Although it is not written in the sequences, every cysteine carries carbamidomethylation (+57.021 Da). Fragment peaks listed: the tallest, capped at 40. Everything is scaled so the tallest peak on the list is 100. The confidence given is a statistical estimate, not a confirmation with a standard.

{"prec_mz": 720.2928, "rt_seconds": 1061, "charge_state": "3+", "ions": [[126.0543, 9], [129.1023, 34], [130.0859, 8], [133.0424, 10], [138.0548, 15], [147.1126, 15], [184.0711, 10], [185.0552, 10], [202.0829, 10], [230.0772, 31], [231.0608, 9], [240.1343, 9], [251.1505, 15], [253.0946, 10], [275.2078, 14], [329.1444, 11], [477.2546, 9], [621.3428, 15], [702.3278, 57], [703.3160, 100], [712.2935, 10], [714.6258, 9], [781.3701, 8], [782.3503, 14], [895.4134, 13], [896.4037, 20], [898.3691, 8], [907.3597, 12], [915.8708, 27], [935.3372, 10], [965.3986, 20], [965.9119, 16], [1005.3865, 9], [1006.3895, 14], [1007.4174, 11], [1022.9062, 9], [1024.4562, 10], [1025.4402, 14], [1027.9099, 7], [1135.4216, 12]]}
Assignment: NDVCRECAEEN(deam)CSMQKK
Conf.: 50%
Competing matches: NDVCR(cit)ECAEENCSMQKK, 10%
The peaks do not settle the modification site.
Marked peaks under the best match: 129.1023 -> y_1-H2O; 130.0859 -> y_1-NH3; 133.0424 -> Imm-C(cam); 147.1126 -> y_1; 202.0829 -> a_2; 230.0772 -> b_2; 275.2078 -> y_2; 329.1444 -> b_3; 621.3428 -> y_5; 781.3701 -> y_6; 896.4037 -> y_7; 907.3597 -> y_14-NH3++; 915.8708 -> y_14++; 965.3986 -> y_15++; 1005.3865 -> b_8; 1022.9062 -> y_16++; 1025.4402 -> y_8

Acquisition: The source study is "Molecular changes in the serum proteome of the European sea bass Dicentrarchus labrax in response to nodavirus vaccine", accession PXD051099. The specimen is from Dicentrarchus labrax. Proteolytic enzyme: trypsin. Analysis was carried out on Orbitrap Exploris 480.